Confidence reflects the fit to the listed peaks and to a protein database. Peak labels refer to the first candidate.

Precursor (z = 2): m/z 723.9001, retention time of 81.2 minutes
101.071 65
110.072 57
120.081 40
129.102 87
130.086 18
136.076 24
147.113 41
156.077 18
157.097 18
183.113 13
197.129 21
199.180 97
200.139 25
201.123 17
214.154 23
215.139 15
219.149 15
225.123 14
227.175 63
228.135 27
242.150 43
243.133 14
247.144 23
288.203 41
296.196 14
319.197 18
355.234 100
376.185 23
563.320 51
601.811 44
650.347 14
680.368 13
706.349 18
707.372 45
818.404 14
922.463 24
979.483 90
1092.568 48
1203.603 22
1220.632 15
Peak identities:
y1 +K: 147.113
y3 +TA: 319.197
y5 +PF: 563.320
y6 +S: 650.347
y7 +G: 707.372
y9 +SQ: 922.463
y10 +G: 979.483
y11 +L: 1092.568
y12 +Q: 1220.632
b2 +II: 227.175
b3 +Q: 355.234
y1-H2O: 129.102
y1-NH3: 130.086
y2-H2O: 200.139
y2-NH3: 201.123
y8-NH3: 818.404
y12-NH3: 1203.603
y12-H2O++: 601.811
a2: 199.180
int(IQ-CO): 214.154
int(IQ): 242.150
imm(Q): 101.071
imm(F): 120.081
Match: IIQLGSQGSPFTAK (prob. 0.99)
PTMs: none | Matched intensity: 73% | Source protein: Fibronectin type-III domain-containing protein (NEMVEDRAFT_v1g242265, A7S1W3) | Taxon: Nematostella vectensis | Stretches of unproven order: S6-Q7, P10-F11, T12-A13

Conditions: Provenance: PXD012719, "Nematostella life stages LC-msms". organism=Nematostella vectensis. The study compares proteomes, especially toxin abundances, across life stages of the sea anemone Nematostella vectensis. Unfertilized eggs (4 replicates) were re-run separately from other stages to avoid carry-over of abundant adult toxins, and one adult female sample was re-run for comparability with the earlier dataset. The protease here was trypsin. The mass spectrometer used was Q Exactive, with HCD as the fragmentation method.